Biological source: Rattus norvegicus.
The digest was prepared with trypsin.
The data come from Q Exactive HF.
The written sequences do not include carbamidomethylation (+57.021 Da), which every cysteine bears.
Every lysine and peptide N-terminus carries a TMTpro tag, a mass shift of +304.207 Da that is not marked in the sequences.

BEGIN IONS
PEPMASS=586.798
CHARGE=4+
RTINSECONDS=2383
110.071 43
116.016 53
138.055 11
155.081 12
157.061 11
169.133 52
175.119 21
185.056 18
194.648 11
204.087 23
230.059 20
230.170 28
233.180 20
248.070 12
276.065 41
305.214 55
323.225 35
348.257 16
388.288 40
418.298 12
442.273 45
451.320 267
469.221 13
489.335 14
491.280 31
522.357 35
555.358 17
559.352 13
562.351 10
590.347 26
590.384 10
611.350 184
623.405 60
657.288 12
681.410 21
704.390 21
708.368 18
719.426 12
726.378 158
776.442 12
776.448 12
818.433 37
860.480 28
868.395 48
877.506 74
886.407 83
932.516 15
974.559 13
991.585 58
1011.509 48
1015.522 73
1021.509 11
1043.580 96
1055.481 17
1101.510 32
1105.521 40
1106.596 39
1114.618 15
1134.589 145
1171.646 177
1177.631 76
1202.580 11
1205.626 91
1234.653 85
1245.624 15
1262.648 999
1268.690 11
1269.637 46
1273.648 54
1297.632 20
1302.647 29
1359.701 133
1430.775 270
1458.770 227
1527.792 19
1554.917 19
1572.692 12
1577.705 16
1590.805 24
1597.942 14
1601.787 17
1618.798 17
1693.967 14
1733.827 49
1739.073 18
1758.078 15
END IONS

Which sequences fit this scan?
  TSIRDPCAGPVCDCK [very high]

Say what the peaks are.
451.320 y1, 611.350 y2, 726.378 y3, 886.407 y4, 877.506 b5, 974.559 b6, 1134.589 b7, 1205.626 b8, 1262.648 b9, 1359.701 b10, 1458.770 b11, 1618.798 b12, 1733.827 b13, 708.368 y3-H2O, 868.395 y4-H2O, 860.480 b5-NH3, 1245.624 b9-NH3, 1601.787 b12-NH3, 1106.596 a7, 1177.631 a8, 1234.653 a9, 1430.775 a11, 1590.805 a12, 155.081 GP internal, 248.070 CD-CO internal, 276.065 CD internal, 305.214 cleaved tag

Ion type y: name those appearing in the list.
y1, y2, y3 and y4.

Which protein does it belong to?
Voltage-dependent calcium channel subunit alpha-2/delta-1 (Cacna2d1, P54290), residues 816 to 830.

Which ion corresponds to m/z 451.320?
Peak at m/z 451.320, assigned y1: the last residue (K), charge 1+.

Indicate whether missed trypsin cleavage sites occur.
1, located after R4.